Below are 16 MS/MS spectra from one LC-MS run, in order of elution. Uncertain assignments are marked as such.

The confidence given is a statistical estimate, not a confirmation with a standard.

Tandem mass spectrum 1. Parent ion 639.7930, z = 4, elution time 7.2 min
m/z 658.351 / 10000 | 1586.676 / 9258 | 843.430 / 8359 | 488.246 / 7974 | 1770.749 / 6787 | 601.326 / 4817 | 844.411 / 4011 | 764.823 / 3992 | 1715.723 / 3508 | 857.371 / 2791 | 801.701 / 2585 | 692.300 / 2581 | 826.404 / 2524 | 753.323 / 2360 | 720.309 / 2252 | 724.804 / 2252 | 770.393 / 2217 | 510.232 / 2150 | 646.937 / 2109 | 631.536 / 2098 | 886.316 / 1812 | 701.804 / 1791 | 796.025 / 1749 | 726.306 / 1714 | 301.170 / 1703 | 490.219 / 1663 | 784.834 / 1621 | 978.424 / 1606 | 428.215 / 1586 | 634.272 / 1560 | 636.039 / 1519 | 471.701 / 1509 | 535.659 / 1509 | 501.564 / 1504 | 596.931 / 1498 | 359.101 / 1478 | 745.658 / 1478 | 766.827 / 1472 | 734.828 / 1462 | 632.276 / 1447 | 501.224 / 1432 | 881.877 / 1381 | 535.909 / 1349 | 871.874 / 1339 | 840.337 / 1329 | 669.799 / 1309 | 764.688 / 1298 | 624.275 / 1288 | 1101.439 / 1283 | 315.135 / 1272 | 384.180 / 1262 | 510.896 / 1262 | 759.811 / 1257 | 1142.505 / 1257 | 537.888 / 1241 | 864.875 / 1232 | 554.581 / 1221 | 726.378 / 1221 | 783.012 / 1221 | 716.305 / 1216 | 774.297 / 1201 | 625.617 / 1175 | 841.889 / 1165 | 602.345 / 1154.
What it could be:
#1 HQGPGQDHEREEQGQGQGLSPER (90%)
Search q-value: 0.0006
Peak assignments: [(301.170, "y5++"), (488.246, "y4"), (510.232, "b13+++"), (601.326, "y5"), (658.351, "y6"), (692.300, "b12-NH3++"), (720.309, "b7"), (764.823, "b13++"), (784.834, "b14-NH3++"), (826.404, "y8-NH3"), (840.337, "b8-NH3"), (841.889, "y15-NH3++"), (843.430, "y8"), (857.371, "b8"), (978.424, "b18++"), (1142.505, "b10"), (1770.749, "b16")]

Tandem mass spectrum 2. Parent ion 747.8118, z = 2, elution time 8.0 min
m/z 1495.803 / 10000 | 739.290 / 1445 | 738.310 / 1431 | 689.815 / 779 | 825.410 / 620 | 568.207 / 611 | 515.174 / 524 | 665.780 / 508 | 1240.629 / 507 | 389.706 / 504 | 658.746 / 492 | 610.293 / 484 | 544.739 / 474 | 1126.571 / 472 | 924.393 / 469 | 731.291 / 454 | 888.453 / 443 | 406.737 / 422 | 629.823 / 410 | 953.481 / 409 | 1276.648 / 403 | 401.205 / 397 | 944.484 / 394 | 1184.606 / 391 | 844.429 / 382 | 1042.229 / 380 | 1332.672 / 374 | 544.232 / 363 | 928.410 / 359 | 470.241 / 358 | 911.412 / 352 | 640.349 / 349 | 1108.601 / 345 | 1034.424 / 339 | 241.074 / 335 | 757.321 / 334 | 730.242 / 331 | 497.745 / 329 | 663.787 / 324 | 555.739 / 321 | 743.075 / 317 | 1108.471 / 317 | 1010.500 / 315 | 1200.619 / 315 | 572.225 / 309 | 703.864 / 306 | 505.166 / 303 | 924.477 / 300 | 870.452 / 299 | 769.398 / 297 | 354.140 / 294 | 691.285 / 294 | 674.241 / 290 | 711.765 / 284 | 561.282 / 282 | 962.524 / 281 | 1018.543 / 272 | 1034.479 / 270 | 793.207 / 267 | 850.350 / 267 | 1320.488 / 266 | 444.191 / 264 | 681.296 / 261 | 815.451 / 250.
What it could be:
#1 EEQGQGQGLS[Phospho]PER (98%)
Peak assignments: [(401.205, "y3"), (470.241, "y4-H3PO4"), (544.232, "a5"), (568.207, "y4"), (572.225, "b5"), (681.296, "y5"), (738.310, "y6"), (739.290, "precursor-NH3++"), (825.410, "y8-H3PO4"), (953.481, "y9-H3PO4"), (1010.500, "y10-H3PO4"), (1034.424, "y9-NH3"), (1108.471, "y10"), (1320.488, "b12")]

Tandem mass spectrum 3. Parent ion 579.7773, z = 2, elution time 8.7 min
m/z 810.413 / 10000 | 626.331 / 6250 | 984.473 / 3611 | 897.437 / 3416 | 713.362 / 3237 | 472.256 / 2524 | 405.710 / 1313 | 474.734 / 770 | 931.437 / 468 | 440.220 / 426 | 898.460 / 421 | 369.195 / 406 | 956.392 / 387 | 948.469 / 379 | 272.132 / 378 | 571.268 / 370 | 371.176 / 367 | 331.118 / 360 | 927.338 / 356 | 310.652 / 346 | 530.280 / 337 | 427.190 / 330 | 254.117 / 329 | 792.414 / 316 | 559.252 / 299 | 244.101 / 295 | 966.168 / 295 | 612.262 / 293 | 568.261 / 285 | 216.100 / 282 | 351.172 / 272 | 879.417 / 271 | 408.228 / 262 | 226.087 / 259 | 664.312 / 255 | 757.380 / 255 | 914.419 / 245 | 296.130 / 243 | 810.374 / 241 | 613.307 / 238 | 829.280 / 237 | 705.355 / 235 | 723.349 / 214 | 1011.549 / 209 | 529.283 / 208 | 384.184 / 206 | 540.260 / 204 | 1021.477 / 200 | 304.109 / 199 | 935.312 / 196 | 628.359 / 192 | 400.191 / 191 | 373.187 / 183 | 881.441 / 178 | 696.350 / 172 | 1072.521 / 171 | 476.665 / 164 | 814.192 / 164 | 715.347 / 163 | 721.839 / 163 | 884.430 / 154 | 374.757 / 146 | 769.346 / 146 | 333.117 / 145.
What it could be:
#1 SSSSPSPGPPMK (99%)
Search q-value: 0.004
Peak assignments: [(405.710, "y8++"), (440.220, "y9-H2O++"), (472.256, "y4"), (529.283, "y5"), (612.262, "b7-H2O"), (626.331, "y6"), (713.362, "y7"), (810.413, "y8"), (897.437, "y9"), (984.473, "y10")]

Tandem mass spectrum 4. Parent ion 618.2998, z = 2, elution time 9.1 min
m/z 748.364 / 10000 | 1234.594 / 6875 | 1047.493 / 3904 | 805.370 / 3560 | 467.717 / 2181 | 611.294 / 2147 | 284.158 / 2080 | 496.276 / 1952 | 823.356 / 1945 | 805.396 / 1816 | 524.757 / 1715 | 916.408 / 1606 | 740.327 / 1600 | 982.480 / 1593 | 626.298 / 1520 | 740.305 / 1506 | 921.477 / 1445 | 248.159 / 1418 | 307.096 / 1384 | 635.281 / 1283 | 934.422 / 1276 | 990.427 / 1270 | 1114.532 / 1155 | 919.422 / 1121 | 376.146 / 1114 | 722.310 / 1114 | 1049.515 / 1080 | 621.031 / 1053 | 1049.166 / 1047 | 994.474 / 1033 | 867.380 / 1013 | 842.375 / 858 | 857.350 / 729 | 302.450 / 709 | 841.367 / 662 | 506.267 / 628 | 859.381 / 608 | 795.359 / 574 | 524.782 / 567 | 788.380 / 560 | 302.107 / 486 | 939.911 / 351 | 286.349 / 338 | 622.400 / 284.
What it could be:
#1 STLEGHDTFTK (75%)
#2 other (25%)
Peak assignments: [(248.159, "y2"), (284.158, "b3-H2O"), (467.717, "y8++"), (496.276, "y4"), (611.294, "y5"), (722.310, "b7-H2O"), (740.327, "b7"), (748.364, "y6"), (805.396, "y7"), (823.356, "b8-H2O"), (841.367, "b8"), (916.408, "y8-H2O"), (934.422, "y8"), (1047.493, "y9")]

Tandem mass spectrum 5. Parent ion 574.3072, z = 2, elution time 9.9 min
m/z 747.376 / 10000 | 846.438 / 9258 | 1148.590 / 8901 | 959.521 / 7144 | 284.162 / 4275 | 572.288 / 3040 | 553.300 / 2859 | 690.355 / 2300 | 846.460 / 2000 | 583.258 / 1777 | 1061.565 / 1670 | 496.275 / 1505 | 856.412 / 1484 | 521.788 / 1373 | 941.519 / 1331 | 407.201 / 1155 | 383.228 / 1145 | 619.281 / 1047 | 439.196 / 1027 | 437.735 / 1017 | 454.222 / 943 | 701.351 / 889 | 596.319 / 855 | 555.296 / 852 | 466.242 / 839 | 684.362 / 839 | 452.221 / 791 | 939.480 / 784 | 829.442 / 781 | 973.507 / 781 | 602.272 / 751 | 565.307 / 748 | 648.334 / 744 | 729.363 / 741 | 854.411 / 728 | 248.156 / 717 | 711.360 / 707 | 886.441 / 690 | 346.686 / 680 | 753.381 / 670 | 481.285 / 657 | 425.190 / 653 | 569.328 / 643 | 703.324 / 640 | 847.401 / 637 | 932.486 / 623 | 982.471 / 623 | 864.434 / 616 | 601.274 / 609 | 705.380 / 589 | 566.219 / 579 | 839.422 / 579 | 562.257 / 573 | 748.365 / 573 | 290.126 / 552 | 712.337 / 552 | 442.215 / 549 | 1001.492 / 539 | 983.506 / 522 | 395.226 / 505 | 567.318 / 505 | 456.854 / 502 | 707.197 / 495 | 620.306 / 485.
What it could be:
#1 STLVGHGTFTK (75%)
#2 other (25%)
Peak assignments: [(248.156, "y2"), (284.162, "b3-H2O"), (383.228, "b4-H2O"), (395.226, "y3"), (496.275, "y4"), (521.788, "y10-H2O++"), (553.300, "y5"), (565.307, "precursor-H2O++"), (690.355, "y6"), (729.363, "y7-H2O"), (747.376, "y7"), (753.381, "b8"), (846.438, "y8"), (941.519, "y9-H2O"), (959.521, "y9"), (973.507, "a10"), (983.506, "b10-H2O"), (1001.492, "b10")]

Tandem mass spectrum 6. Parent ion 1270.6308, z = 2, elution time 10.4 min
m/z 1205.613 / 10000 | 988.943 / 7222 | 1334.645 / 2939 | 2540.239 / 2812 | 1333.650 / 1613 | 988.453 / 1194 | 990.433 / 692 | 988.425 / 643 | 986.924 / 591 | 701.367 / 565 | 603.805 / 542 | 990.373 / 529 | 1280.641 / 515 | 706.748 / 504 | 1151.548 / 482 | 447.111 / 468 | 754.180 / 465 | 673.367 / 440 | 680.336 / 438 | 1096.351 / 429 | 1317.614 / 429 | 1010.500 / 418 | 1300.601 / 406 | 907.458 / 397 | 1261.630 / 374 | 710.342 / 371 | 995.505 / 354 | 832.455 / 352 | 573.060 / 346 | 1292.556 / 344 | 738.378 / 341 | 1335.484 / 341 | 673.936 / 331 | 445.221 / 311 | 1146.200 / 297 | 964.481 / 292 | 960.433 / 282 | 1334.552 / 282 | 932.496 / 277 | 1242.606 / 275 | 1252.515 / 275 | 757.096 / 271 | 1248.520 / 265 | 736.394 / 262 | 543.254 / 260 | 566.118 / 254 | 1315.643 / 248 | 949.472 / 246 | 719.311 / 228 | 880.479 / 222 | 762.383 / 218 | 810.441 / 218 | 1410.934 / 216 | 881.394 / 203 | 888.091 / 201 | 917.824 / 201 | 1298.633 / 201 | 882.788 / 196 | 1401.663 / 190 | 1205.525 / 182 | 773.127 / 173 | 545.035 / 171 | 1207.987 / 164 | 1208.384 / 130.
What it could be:
#1 TVNESASLRERIEFLNEASVM[Oxidation]K at M+1 (35%)
#2 other (65%)
Peak assignments: [(680.336, "y6"), (907.458, "y8"), (1261.630, "precursor-NH3++")]

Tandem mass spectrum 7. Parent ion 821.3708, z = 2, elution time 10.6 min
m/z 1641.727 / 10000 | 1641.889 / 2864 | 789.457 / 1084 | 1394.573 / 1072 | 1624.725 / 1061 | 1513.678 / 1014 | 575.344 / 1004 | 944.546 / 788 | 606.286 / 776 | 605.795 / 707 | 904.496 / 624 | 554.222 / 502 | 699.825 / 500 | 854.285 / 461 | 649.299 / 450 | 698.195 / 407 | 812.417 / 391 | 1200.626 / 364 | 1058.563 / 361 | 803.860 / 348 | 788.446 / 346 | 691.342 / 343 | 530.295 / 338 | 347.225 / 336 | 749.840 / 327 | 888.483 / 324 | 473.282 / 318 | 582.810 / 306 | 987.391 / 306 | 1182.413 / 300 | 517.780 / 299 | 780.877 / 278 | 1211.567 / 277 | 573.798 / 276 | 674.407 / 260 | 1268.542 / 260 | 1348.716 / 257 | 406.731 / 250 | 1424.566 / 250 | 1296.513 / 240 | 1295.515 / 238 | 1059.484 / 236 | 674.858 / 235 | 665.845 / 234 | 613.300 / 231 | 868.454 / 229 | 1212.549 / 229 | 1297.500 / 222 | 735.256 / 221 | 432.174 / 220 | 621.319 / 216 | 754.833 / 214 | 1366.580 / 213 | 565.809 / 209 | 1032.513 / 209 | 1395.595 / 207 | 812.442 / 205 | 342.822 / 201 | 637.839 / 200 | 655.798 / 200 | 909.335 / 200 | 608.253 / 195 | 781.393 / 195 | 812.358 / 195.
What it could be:
#1 AGDTSC[Trioxidation]DRGGVDIVTK (90%)
Peak assignments: [(347.225, "y3"), (432.174, "b5"), (530.295, "y10++"), (575.344, "y5"), (605.795, "y11++"), (649.299, "y12++"), (674.407, "y6"), (698.195, "b7"), (699.825, "y13++"), (788.446, "y8"), (812.358, "precursor-H2O++"), (854.285, "b8"), (944.546, "y9"), (1182.413, "b12"), (1295.515, "b13"), (1296.513, "b13 13C"), (1366.580, "a14"), (1394.573, "b14"), (1513.678, "y14"), (1641.727, "precursor")]

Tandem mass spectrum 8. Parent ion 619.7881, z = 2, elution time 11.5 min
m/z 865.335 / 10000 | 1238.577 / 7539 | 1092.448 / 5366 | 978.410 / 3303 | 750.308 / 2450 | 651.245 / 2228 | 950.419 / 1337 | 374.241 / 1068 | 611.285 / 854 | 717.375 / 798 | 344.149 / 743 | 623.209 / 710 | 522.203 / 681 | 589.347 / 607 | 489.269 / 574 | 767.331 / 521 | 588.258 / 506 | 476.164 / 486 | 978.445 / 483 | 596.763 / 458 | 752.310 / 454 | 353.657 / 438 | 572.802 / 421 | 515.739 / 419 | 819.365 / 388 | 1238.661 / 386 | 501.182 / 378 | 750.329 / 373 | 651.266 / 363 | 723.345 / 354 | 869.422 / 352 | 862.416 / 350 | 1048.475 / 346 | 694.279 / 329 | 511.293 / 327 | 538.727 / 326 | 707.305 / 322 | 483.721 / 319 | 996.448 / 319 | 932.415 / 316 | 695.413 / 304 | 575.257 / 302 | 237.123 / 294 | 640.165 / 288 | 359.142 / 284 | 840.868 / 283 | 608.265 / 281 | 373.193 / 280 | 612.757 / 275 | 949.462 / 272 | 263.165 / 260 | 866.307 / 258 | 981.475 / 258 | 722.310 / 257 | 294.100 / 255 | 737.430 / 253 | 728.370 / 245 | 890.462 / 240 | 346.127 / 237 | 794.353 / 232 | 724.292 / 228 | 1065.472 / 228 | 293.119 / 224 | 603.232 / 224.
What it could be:
#1 M[Oxidation]QT[Dehydrated]YEVDLNK (75%)
#2 other (25%)
Peak assignments: [(359.142, "b3"), (374.241, "y3"), (489.269, "y4"), (522.203, "b4"), (611.285, "precursor-NH3++"), (651.245, "b5"), (717.375, "y6"), (750.308, "b6"), (862.416, "y7-H2O"), (865.335, "b7"), (978.410, "b8"), (1092.448, "b9"), (1238.577, "precursor")]

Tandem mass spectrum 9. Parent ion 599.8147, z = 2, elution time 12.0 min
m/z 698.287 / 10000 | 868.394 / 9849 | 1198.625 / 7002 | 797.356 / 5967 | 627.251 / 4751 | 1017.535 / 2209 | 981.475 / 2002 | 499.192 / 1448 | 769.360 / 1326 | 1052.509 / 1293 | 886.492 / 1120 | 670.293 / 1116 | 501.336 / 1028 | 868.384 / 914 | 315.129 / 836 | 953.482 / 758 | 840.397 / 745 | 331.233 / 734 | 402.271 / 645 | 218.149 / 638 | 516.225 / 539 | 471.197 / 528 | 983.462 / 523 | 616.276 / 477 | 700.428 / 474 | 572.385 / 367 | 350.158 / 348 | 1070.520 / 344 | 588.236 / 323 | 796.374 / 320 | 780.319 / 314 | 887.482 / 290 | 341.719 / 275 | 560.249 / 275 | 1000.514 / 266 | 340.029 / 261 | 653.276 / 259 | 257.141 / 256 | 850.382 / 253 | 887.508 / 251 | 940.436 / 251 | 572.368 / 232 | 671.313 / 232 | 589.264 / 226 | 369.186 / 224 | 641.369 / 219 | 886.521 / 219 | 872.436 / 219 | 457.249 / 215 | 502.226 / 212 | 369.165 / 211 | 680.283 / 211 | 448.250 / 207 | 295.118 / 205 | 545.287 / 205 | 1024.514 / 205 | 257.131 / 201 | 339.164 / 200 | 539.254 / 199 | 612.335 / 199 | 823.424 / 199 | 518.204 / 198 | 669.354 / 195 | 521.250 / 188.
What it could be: no peptide assigned

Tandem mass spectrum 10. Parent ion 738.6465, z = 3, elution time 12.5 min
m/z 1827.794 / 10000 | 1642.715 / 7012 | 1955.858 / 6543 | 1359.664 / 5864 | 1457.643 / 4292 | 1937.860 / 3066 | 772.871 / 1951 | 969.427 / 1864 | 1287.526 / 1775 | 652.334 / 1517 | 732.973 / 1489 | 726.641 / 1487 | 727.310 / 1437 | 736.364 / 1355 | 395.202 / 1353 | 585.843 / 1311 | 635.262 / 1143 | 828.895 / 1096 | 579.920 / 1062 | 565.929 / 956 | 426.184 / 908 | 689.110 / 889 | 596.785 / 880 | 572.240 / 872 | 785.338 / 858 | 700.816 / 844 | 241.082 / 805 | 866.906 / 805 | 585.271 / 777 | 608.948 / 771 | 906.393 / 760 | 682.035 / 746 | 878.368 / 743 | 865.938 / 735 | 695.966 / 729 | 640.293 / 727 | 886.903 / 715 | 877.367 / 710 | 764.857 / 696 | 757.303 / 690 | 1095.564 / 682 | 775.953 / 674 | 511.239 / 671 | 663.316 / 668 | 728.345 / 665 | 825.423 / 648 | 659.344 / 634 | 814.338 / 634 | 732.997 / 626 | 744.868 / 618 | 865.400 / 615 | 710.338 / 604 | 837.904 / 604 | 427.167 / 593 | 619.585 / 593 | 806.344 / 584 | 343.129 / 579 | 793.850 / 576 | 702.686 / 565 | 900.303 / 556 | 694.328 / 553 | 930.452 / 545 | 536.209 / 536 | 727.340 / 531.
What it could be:
#1 EEQGQGQGLS[Phospho]PERVEDYGR (30%)
#2 other (70%)
Peak assignments: [(241.082, "b2-H2O"), (395.202, "y3"), (572.240, "b5"), (635.262, "y10-H2O++"), (700.816, "y11++"), (732.973, "precursor-NH3+++"), (757.303, "b7"), (772.871, "y14-H3PO4++"), (814.338, "b8"), (865.400, "y16-H3PO4++"), (877.367, "y15-NH3++"), (969.427, "y17-H2O++"), (1287.526, "y10"), (1359.664, "y12-H3PO4"), (1457.643, "y12"), (1642.715, "y14"), (1827.794, "y16"), (1937.860, "y17-H2O"), (1955.858, "y17")]

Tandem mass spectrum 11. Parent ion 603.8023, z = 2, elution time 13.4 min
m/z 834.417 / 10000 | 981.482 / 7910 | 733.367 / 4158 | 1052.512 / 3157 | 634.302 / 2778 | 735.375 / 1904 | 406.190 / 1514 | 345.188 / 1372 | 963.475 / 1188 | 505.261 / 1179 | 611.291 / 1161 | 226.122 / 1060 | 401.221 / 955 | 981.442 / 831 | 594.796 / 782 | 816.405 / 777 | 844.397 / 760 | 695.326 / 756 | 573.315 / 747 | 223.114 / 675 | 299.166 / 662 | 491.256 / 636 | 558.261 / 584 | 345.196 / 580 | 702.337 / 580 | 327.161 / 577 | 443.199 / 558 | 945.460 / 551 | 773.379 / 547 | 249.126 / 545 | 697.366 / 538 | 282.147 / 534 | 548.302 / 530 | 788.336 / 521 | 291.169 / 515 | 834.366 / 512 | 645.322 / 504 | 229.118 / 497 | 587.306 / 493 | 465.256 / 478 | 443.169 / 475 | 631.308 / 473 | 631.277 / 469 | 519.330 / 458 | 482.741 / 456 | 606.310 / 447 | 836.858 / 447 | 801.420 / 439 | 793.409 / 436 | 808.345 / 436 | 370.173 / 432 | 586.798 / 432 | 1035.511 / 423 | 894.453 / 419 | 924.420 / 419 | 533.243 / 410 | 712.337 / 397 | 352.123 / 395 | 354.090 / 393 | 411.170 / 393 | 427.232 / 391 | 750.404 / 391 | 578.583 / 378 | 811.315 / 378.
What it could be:
#1 GPAFTVEVDGSK (99%)
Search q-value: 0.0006
Peak assignments: [(226.122, "b3"), (229.118, "int(VE)"), (291.169, "y3"), (406.190, "y4"), (482.741, "y9-NH3++"), (491.256, "y9++"), (505.261, "y5"), (594.796, "precursor-H2O++"), (634.302, "y6"), (645.322, "int(PAFTVE)"), (702.337, "b7"), (733.367, "y7"), (801.420, "b8"), (816.405, "y8-H2O"), (834.417, "y8"), (963.475, "y9-H2O"), (981.482, "y9"), (1035.511, "y10-NH3"), (1052.512, "y10")]

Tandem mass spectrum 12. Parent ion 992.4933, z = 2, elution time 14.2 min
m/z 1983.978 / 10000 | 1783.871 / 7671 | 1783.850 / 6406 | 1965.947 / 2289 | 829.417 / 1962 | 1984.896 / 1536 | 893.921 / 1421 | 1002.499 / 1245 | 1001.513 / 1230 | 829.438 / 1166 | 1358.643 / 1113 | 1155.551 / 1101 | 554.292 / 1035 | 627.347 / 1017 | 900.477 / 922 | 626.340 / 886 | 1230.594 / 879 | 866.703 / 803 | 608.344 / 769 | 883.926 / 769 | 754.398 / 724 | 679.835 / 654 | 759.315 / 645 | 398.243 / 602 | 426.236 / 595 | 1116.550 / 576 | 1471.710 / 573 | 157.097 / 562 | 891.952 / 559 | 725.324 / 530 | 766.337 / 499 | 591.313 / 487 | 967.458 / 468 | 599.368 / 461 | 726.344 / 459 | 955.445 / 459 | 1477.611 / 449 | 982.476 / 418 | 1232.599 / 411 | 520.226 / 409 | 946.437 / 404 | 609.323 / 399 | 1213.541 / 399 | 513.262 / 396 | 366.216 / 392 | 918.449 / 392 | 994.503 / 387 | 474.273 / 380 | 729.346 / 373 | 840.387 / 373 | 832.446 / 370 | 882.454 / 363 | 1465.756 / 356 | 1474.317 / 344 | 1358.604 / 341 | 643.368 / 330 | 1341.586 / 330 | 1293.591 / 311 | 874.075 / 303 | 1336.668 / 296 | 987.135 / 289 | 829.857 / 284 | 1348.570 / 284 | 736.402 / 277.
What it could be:
#1 SLPSQLQNN[Deamidated]TAPVIDEEK (95%)
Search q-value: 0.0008
Peak assignments: [(426.236, "int(LPSQ)"), (513.262, "b5"), (520.226, "y4"), (554.292, "int(PSQLQ)"), (608.344, "b6-H2O"), (609.323, "b6-NH3"), (626.340, "b6"), (679.835, "y12++"), (736.402, "b7-H2O"), (754.398, "b7"), (829.438, "y7"), (882.454, "y8-H2O"), (883.926, "y16-NH3++"), (900.477, "y8"), (1001.513, "y9"), (1116.550, "y10"), (1155.551, "b11"), (1213.541, "y11-NH3"), (1230.594, "y11"), (1358.643, "y12"), (1471.710, "y13"), (1783.871, "y16"), (1983.978, "precursor")]

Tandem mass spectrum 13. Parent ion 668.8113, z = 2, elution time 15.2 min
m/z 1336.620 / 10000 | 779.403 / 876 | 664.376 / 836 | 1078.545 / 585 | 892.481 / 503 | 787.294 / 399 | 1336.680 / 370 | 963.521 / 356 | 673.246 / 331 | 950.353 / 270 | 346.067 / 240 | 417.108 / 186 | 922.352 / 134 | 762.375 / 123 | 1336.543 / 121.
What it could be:
#1 M[Oxidation]E[Dehydrated]DALDNYVIR (85%)
#2 M[Oxidation]ED[Dehydrated]ALDNYVIR (5%)
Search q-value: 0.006
Peak assignments (first sequence): [(664.376, "y5"), (673.246, "b6"), (762.375, "y6-NH3"), (779.403, "y6"), (787.294, "b7"), (892.481, "y7"), (922.352, "a8"), (950.353, "b8"), (963.521, "y8"), (1078.545, "y9"), (1336.620, "precursor")]

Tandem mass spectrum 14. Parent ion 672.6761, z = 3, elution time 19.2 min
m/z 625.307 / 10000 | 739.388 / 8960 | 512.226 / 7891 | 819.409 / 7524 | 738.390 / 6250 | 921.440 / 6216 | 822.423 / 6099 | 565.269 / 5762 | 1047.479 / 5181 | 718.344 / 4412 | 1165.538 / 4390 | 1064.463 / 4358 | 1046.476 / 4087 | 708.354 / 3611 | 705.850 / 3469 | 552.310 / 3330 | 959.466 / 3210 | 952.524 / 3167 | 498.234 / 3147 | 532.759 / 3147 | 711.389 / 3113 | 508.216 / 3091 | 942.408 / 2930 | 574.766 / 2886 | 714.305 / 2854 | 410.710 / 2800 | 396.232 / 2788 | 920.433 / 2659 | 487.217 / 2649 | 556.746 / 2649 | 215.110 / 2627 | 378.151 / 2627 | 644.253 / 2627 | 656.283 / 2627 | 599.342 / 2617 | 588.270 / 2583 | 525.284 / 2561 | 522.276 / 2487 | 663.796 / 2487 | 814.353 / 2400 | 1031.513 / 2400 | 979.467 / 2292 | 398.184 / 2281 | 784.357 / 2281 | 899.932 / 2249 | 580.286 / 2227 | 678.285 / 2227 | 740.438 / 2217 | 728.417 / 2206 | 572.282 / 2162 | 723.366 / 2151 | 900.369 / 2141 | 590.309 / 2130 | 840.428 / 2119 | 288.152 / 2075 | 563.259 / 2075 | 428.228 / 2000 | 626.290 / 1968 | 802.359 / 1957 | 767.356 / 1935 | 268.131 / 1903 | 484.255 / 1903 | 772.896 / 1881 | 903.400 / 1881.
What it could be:
#1 INT[Dehydrated]QWLLTSGTTEANAWK (35%)
#2 other (65%)
Peak assignments: [(398.184, "int(T[Dehydrated]QW)"), (428.228, "int(QWL)"), (512.226, "int(NT[Dehydrated]QW)"), (532.759, "y10++"), (572.282, "y5-NH3"), (574.766, "y11-NH3++"), (625.307, "b5"), (718.344, "y6"), (738.390, "b6"), (802.359, "y7-NH3"), (819.409, "y7"), (920.433, "y8"), (952.524, "b8"), (959.466, "y9-H2O"), (1046.476, "y10-H2O"), (1047.479, "y10-NH3"), (1165.538, "y11")]

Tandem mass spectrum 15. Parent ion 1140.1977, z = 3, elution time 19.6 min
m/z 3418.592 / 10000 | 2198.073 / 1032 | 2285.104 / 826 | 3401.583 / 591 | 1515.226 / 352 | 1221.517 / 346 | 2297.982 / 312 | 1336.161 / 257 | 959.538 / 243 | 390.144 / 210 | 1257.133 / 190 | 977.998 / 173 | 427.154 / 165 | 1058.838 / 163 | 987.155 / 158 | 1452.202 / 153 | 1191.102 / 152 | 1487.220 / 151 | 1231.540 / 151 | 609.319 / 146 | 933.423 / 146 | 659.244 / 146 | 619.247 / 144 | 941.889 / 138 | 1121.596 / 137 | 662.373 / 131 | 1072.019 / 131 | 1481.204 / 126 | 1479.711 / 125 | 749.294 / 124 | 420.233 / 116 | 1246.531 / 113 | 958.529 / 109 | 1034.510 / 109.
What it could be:
#1 SC[Carbamidomethyl]AAAGTEC[Carbamidomethyl]LISGWGNTKSSGSS[Formyl]YPSLLQC[Carbamidomethyl]LK (10%)
#2 SC[Carbamidomethyl]AAAGTEC[Carbamidomethyl]LISGWGNTKSSGS[Formyl]SYPSLLQC[Carbamidomethyl]LK (10%)
#3 SC[Carbamidomethyl]AAAGTEC[Carbamidomethyl]LISGWGNTKSS[Formyl]GSSYPSLLQC[Carbamidomethyl]LK (5%)
#4 SC[Carbamidomethyl]AAAGTEC[Carbamidomethyl]LISGWGNTKS[Formyl]SGSSYPSLLQC[Carbamidomethyl]LK (5%)
#5 other (70%)
Peak assignments (first sequence): [(390.144, "b4"), (420.233, "y3"), (619.247, "b7"), (958.529, "y8"), (977.998, "y18++"), (1121.596, "y9"), (1221.517, "b12"), (1336.161, "y24++"), (1479.711, "y27++"), (1515.226, "y28++"), (2198.073, "y20"), (2285.104, "y21"), (2297.982, "b23"), (3418.592, "precursor")]

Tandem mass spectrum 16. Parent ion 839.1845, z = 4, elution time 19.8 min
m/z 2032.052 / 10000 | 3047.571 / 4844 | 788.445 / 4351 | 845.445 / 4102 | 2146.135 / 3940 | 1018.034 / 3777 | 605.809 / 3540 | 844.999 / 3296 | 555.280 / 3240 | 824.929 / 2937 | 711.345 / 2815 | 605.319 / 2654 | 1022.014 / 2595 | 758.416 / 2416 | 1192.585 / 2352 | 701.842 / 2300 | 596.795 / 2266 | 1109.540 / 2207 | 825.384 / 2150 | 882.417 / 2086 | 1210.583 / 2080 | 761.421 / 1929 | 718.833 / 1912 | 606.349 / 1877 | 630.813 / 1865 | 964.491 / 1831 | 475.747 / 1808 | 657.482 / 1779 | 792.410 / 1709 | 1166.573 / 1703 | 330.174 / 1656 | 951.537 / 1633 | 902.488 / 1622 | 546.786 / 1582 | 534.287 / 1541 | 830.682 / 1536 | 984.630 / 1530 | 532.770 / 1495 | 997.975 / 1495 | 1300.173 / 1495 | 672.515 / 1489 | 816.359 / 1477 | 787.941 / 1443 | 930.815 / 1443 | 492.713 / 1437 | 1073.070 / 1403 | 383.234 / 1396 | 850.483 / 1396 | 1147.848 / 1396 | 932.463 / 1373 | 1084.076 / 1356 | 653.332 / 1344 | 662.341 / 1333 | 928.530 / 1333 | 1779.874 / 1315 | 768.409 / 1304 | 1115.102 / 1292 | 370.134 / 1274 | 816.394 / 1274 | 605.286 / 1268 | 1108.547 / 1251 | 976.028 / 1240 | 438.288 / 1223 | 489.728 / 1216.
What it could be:
#1 IITHPNFNGNTLDNDIM[Oxidation]LIKLS[Formyl]SPATLNSR (30%)
#2 IITHPNFNGNTLDNDIM[Oxidation]LIK[Formyl]LSSPATLNSR (5%)
#3 other (65%)
Peak assignments (first sequence): [(330.174, "b6-NH3++"), (596.795, "b11-NH3++"), (653.332, "b12-NH3++"), (758.416, "y7"), (787.941, "y14++"), (825.384, "b15-NH3++"), (845.445, "y8"), (1073.070, "y19++"), (1108.547, "b10"), (1192.585, "b11-NH3"), (1779.874, "b16"), (2032.052, "y18")]

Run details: Biological source: Mus musculus. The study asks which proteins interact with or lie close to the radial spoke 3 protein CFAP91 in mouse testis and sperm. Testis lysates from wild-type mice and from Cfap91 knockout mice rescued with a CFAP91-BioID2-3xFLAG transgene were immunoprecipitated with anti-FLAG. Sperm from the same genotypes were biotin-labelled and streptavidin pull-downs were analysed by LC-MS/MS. Sample details: method: nanoLC-MS/MS, timsTOF Pro. enzyme=trypsin.